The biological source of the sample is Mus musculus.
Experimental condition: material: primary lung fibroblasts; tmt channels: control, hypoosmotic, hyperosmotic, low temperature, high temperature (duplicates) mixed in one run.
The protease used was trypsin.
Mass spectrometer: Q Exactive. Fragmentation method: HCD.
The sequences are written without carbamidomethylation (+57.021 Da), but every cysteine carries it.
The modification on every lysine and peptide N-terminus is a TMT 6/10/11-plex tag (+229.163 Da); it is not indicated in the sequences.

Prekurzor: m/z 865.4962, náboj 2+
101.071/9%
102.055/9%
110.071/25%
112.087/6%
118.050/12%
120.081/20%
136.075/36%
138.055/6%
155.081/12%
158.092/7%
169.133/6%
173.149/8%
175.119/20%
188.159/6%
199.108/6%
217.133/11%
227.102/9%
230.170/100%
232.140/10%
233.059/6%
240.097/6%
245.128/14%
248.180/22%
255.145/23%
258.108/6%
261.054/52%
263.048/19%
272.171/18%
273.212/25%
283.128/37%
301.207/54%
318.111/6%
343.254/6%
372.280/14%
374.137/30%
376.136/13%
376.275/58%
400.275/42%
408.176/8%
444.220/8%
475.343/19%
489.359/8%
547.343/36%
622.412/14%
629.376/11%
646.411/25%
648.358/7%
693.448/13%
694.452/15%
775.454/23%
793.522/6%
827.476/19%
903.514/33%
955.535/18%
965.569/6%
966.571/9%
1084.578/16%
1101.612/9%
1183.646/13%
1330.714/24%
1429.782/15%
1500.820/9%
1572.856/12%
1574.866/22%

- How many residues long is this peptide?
  13 residues in total.

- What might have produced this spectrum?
  GVFIEQPTPFLPR
Probability correct: 99%

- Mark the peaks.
  175.119 -> y1, 272.171 -> y2, 629.376 -> y5, 827.476 -> y7, 955.535 -> y8, 1084.578 -> y9, 646.411 -> b4, 775.454 -> b5, 903.514 -> b6, 1101.612 -> b8, 158.092 -> y1-17, 255.145 -> y2-17, 101.071 -> Imm-Q, 102.055 -> Imm-E, 112.087 -> Imm-R-17, 120.081 -> Imm-F, 230.170 -> tag ion